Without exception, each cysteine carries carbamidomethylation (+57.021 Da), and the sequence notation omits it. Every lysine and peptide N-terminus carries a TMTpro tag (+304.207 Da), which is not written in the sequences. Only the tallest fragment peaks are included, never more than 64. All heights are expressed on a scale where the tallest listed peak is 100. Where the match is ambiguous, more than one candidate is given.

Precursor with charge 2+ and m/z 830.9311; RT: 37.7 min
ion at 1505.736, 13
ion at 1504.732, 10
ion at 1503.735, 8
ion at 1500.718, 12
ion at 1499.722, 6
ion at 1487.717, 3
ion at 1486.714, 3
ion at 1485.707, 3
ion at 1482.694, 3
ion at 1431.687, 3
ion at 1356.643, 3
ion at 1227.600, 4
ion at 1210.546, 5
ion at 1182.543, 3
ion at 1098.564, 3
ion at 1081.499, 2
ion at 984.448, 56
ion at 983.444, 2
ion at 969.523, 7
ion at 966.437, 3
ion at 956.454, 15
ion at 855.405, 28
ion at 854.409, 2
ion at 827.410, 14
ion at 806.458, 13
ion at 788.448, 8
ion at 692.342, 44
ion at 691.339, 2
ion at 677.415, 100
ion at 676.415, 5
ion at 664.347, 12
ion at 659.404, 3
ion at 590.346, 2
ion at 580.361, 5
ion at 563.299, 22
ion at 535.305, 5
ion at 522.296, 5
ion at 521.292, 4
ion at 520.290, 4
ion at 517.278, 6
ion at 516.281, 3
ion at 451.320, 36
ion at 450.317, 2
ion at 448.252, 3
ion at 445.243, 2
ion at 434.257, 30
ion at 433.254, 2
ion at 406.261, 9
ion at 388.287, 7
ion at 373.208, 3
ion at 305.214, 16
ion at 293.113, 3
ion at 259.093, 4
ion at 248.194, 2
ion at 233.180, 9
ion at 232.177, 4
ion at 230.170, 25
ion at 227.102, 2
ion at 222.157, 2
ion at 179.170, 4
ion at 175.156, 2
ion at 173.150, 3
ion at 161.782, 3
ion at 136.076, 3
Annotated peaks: 677.415: y3; 984.448: b5; 692.342: b3; 451.320: y1; 434.257: b1; 855.405: b4; 563.299: b2; 305.214: tag ion; 956.454: a5; 827.410: a4; 806.458: y4; 664.347: a3; 406.261: a1; 788.448: y4-H2O; 969.523: y5; 1210.546: b7; 580.361: y2; 535.305: a2; 1227.600: y7; 259.093: internal EE; 1098.564: y6; 136.076: imm Y; 966.437: b5-H2O; 1182.543: a7; 293.113: internal EY; 659.404: y3-H2O; 1081.499: b6; 227.102: internal EP
Matches: {"EEEYEPEK": 0.99}
PTMs: only the fixed ones | Calculated mass: 1659.8489 Da | Precursor mass error: -0.7 ppm | Share of listed intensity explained: 72% | Cleavages seen: 7 of 7 | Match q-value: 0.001 | Species: Homo sapiens | Measured neutral mass: 1659.848 Da | Order not shown by the fragments: none

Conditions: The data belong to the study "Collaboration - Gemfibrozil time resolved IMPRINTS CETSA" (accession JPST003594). The sample under study is from Homo sapiens. The sample: strain: PC3; fraction: 17. The digestion used trypsin. The instrument was Q Exactive, and the fragmentation method was HCD.